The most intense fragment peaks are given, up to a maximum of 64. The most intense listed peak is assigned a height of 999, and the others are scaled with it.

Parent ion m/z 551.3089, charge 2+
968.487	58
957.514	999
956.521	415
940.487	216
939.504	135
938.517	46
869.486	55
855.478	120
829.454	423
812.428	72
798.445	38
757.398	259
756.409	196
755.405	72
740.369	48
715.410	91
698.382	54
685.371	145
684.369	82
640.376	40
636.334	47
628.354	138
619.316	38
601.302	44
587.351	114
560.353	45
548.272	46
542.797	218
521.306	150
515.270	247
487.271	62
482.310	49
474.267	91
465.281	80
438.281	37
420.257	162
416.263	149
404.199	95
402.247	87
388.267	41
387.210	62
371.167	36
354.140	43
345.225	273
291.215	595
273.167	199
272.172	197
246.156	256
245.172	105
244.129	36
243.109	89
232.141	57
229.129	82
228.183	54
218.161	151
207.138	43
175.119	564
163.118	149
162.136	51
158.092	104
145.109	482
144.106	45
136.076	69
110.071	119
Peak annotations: 145.109 is whole tag | 158.092 is y1-NH3 | 175.119 is y1 | 229.129 is y2-NH3 | 245.172 is a1 | 246.156 is y2 | 273.167 is b1 | 345.225 is y3 | 387.210 is b2 | 474.267 is y4 | 487.271 is a3 | 515.270 is b3 | 542.797 is prec-NH3(2+) | 587.351 is y5 | 628.354 is b4 | 698.382 is y6-NH3 | 715.410 is y6 | 740.369 is b5-NH3 | 757.398 is b5 | 812.428 is y7-NH3 | 829.454 is y7
Likeliest peptide: [iTRAQ4plex]-QNQIEVAR
Estimated confidence: very strong
Modified residues: an iTRAQ 4-plex tag on the N-terminus
Chemical formula: C43[13C]3H80N15[15N]O15
Error: -2.5 ppm
Organism: Mus musculus
Order taken from the database: none

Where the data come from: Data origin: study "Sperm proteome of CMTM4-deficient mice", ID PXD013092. The sample was sourced from Mus musculus. Pooled sperm proteins reduced with DTT, alkylated with iodoacetamide, trypsin digested overnight, iTRAQ labelled; analysed on a Q Exactive. Digested with trypsin. The data come from Q Exactive.